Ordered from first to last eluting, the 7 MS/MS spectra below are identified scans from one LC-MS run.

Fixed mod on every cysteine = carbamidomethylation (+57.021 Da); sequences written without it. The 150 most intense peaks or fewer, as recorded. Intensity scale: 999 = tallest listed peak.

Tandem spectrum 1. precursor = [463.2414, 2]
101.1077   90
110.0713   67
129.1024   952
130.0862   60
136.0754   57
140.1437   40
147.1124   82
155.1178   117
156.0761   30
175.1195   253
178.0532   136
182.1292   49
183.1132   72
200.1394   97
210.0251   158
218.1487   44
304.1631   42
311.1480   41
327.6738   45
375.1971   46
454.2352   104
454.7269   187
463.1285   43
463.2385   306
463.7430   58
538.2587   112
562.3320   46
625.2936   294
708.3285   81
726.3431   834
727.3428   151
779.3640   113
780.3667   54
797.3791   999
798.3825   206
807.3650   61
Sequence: KATSYAER
P(correct): 99%
Formula: C39H64N12O14; Precursor mass error: +1.9 ppm; Backbone bonds with an ion: 7 of 7
Ion assignments:
797.3791	y7
726.3431	y6
463.2385	precursor^2
625.2936	y5
175.1195	y1
798.3825	y7 M+1
454.7269	precursor-NH3^2
727.3428	y6 M+1
779.3640	y7-H2O
538.2587	y4
454.2352	precursor-H2O^2
200.1394	b2
101.1077	a1
708.3285	y6-H2O
183.1132	b2-NH3
463.7430	precursor^2 M+1
136.0754	immonium Y
780.3667	y7-H2O M+1
182.1292	b2-H2O
375.1971	y3
304.1631	y2

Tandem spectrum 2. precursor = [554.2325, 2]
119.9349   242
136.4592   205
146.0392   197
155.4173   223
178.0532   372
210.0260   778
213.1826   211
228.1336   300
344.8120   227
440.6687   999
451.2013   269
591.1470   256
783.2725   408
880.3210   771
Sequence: LNPGCDSCGK
P(correct): 90%
Formula: C42H70N14O17S2; Precursor mass error: +1.8 ppm; Backbone bonds with an ion: 3 of 9
Ion assignments:
440.6687	y8^2
880.3210	y8
783.2725	y7
228.1336	b2
451.2013	y4

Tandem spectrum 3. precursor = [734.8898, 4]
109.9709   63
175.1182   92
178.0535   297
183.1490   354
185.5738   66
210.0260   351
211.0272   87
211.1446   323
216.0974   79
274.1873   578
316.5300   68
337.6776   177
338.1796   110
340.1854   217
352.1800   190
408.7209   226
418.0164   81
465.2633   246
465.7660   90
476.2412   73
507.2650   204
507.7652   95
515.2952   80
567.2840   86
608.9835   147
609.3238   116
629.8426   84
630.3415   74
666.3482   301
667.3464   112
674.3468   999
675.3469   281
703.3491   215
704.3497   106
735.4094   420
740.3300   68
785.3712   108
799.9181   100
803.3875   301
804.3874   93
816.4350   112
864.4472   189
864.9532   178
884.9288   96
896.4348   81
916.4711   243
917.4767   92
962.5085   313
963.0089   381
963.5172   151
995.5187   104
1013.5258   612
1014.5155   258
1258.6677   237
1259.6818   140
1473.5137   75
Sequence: KPQPDHILVTEPKDEPVPLEPTSDVR
P(correct): 99%
Formula: C130H210N34O43; Precursor mass error: +0.3 ppm; Backbone bonds with an ion: 14 of 25
Ion assignments:
674.3468	y6
1013.5258	y9
274.1873	y2
963.0089	b17^2 M+1
183.1490	PL-CO internal
211.1446	PL internal
962.5085	b17^2
666.3482	PKDEPV internal
803.3875	y7
675.3469	y6 M+1
465.2633	b8^2
916.4711	y8
1258.6677	b11
408.7209	b7^2
340.1854	PLE internal
703.3491	b6
507.2650	y9^2
352.1800	b6^2
864.4472	b15^2
864.9532	b15^2 M+1
337.6776	y6^2
963.5172	b17^2 M+2
608.9835	b16^3
1259.6818	b11 M+1
816.4350	b7
667.3464	PKDEPV internal M+1
338.1796	y6^2 M+1
785.3712	y7-H2O
704.3497	b6 M+1
995.5187	y9-H2O
799.9181	b14^2
507.7652	y9^2 M+1
804.3874	y7 M+1
917.4767	y8 M+1
175.1182	y1
465.7660	b8^2 M+1
629.8426	b11^2
630.3415	b11^2 M+1
476.2412	y4

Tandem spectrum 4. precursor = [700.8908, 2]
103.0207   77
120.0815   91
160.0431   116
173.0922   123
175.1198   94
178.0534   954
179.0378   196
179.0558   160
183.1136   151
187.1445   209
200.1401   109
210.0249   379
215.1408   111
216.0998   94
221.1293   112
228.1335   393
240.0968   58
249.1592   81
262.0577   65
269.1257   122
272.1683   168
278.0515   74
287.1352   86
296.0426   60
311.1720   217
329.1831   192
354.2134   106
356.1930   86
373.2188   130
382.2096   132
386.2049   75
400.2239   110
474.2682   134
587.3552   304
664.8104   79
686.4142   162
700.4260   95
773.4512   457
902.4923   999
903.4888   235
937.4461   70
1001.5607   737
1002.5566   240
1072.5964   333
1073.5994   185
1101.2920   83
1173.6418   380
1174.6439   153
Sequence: LNTAVESVLTTPR
P(correct): 99%
Formula: C60H105N17O21; Precursor mass error: -0.0 ppm; Backbone bonds with an ion: 11 of 12
Ion assignments:
902.4923	y8
1001.5607	y9
773.4512	y7
228.1335	b2
1173.6418	y11
1072.5964	y10
587.3552	y5
1002.5566	y9 M+1
903.4888	y8 M+1
311.1720	b3-H2O
187.1445	LT-CO internal
329.1831	b3
1073.5994	y10 M+1
272.1683	y2
686.4142	y6
1174.6439	y11 M+1
474.2682	y4
382.2096	b4-H2O
373.2188	y3
173.0922	TA internal
269.1257	NTA-H2O internal
215.1408	LT internal
400.2239	b4
200.1401	a2
216.0998	NT internal
175.1198	y1
356.1930	y3-NH3
287.1352	NTA internal
386.2049	NTAV internal

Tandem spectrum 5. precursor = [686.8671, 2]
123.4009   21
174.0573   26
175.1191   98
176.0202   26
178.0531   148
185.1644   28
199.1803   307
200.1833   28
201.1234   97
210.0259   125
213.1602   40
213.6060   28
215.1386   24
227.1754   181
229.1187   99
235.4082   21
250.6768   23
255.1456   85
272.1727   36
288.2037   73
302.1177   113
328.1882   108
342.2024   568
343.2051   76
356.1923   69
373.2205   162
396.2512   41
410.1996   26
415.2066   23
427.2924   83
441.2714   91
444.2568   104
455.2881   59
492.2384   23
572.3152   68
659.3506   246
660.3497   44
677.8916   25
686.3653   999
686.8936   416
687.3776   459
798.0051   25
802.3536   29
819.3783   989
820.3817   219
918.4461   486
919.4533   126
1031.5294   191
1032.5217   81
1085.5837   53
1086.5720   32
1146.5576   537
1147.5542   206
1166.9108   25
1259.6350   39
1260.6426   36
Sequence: LLDLVCSQAPTR
P(correct): 98%
Formula: C58H101N17O19S; Precursor mass error: +1.2 ppm; Backbone bonds with an ion: 10 of 11
Ion assignments:
819.3783	y7
342.2024	b3
1146.5576	y10
918.4461	y8
199.1803	a2
659.3506	y6
820.3817	y7 M+1
1147.5542	y10 M+1
1031.5294	y9
227.1754	b2
373.2205	y3
919.4533	y8 M+1
328.1882	DLV internal
444.2568	y4
229.1187	LD internal
175.1191	y1
201.1234	LD-CO internal
441.2714	LDLV internal
427.2924	a4
343.2051	b3 M+1
356.1923	y3-NH3
572.3152	y5
455.2881	b4
660.3497	y6 M+1
213.1602	LV internal
1259.6350	y11
1260.6426	y11 M+1
802.3536	y7-NH3
200.1833	a2 M+1
185.1644	LV-CO internal

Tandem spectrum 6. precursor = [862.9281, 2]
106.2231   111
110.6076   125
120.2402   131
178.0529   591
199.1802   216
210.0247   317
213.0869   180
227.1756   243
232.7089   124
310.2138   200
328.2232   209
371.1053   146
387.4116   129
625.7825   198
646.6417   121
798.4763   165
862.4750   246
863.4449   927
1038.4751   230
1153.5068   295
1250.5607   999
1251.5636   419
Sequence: ILTFPDAYDTQVGER
P(correct): 90%
Formula: C77H117N19O26; Precursor mass error: -0.0 ppm; Backbone bonds with an ion: 5 of 14
Ion assignments:
1250.5607	y11
1251.5636	y11 M+1
1153.5068	y10
227.1756	b2
1038.4751	y9
199.1802	a2
328.2232	b3
310.2138	b3-H2O
625.7825	y11^2
213.0869	PD internal

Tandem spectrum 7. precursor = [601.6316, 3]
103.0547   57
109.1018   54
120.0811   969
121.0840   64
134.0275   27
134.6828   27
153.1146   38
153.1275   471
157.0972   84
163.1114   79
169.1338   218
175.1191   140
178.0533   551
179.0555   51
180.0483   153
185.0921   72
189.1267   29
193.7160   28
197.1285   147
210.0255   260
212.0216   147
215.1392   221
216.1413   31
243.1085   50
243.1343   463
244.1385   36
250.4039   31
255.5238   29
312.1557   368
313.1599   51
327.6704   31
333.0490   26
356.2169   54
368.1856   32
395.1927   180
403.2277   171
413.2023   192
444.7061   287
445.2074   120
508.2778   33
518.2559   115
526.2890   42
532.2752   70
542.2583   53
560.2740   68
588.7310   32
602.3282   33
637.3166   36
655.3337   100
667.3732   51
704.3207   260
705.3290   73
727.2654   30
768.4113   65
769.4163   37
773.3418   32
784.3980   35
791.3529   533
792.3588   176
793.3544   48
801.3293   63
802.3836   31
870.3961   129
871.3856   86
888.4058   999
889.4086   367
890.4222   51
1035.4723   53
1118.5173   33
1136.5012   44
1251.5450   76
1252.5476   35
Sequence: LEIPVDTFPSGEDVER
P(correct): 99%
Formula: C79H123N19O29; Precursor mass error: -0.2 ppm; Backbone bonds with an ion: 11 of 15
Ion assignments:
888.4058	y8
120.0811	immonium F
791.3529	y7
243.1343	b2
312.1557	PVD internal
889.4086	y8 M+1
444.7061	y8^2
704.3207	y6
215.1392	a2
169.1338	PV-CO internal
413.2023	PVDT internal
792.3588	y7 M+1
403.2277	y3
197.1285	PV internal
175.1191	y1
870.3961	y8-H2O
445.2074	y8^2 M+1
518.2559	y4
871.3856	y8-NH3
157.0972	PS-CO internal
1251.5450	y11
705.3290	y6 M+1
185.0921	PS internal
560.2740	PVDTF internal
768.4113	b7
121.0840	immonium F M+1
356.2169	b3
1035.4723	y9
313.1599	PVD internal M+1
667.3732	b6
769.4163	b7 M+1
244.1385	b2 M+1
1252.5476	y11 M+1
1118.5173	y10-H2O
773.3418	y7-H2O
216.1413	a2 M+1

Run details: Enzyme used for proteolysis: trypsin. Fragmentation: HCD; instrument: Q Exactive.